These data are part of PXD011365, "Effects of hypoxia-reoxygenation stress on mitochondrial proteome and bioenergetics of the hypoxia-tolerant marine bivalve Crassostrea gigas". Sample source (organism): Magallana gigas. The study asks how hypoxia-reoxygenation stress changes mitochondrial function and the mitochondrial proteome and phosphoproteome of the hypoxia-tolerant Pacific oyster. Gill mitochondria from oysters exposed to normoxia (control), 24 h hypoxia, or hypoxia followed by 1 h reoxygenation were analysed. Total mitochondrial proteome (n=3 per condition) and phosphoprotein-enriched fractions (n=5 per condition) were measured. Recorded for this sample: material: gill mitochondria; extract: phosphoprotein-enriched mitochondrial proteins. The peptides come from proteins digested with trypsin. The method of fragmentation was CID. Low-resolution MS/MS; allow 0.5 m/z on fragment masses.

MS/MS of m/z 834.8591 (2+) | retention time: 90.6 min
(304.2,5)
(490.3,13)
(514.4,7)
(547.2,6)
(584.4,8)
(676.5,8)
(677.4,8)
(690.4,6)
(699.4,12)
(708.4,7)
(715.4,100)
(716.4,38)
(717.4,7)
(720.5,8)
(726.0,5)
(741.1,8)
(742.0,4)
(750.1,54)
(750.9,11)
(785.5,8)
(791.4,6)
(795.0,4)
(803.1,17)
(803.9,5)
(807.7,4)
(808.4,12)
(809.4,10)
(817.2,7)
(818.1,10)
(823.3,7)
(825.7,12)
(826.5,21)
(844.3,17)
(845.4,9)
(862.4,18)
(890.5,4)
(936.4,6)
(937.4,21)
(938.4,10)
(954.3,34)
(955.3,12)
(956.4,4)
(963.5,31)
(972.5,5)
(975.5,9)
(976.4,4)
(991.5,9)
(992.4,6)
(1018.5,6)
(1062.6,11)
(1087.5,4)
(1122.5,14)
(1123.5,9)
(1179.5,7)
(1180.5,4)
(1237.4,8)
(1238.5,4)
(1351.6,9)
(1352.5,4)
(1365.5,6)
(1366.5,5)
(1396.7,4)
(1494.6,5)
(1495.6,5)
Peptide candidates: {"VAFNDM[Oxidation]MEPQWER": "65%", "VAFNDMM[Oxidation]EPQWER": "35%"}
Precursor neutral mass: 1667.704 Da
Ion assignments (top candidate):
- y5, 715.4
- y11²⁺, 750.1
- y5+i, 716.4
- b8, 954.3
- b8-NH3, 937.4
- y6, 844.3
- y8, 1122.5
- y3, 490.3
- b8+i, 955.3
- precursor-H2O²⁺, 825.7
- b8-NH3+i, 938.4
- y6+i, 845.4
- y7, 975.5
- y8+i, 1123.5
- y10, 1351.6
- y9, 1237.4
- y10²⁺, 676.5
- y12²⁺, 785.5
- b10, 1179.5
- b8-H2O, 936.4
- b11, 1365.5
- b5, 547.2
- b12, 1494.6
- b12+i, 1495.6
- y2, 304.2
- b11+i, 1366.5
- y9+i, 1238.5
- y10+i, 1352.5
- b10+i, 1180.5
- y7+i, 976.4